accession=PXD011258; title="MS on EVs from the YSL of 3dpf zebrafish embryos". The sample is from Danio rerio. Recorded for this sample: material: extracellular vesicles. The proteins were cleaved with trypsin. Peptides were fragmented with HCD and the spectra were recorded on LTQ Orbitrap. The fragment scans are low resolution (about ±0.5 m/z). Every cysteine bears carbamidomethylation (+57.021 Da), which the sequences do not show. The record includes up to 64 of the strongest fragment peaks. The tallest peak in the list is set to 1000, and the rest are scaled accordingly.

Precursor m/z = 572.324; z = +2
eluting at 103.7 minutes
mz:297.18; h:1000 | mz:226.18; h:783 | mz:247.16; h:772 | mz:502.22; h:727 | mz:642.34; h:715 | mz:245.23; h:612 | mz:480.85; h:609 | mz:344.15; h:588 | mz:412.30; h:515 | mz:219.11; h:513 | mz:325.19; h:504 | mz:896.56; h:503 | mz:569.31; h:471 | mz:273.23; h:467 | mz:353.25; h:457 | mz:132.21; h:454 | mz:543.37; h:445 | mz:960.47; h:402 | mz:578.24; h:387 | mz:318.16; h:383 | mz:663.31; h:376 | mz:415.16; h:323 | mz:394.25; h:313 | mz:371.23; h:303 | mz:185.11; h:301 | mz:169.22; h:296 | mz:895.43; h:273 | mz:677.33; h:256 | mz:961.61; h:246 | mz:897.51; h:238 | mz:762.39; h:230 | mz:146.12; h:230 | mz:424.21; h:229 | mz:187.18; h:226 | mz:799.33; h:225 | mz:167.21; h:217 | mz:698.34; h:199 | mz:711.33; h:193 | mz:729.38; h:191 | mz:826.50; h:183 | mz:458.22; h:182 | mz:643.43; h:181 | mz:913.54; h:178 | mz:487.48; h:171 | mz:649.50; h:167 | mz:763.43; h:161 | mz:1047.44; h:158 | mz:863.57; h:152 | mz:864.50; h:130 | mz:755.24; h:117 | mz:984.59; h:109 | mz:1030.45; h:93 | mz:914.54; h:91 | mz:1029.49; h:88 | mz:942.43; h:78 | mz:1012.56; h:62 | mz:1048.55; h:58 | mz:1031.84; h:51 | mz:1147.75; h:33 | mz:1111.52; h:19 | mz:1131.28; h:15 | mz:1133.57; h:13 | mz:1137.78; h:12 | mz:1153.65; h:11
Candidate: VFAPAGVSPSVL
P(correct): 99%
Taxon: Danio rerio
Observed mass: 1142.633 Da
Specificity: one end was not made by the enzyme
Residues the ladder does not order: V1-F2, A3-G6, S8-S10
Labelled peaks:
* 132.21 = y1
* 219.11 = a2
* 247.16 = b2
* 318.16 = y3 or b3
* 415.16 = y4 or b4
* 458.22 = a5
* 502.22 = y5
* 543.37 = b6
* 642.34 = b7
* 643.43 = b7 isotope
* 711.33 = b8-H2O
* 729.38 = y8 or b8
* 826.50 = y9 or b9
* 895.43 = b10-H2O
* 897.51 = y10
* 913.54 = b10
* 914.54 = b10 isotope
* 1012.56 = b11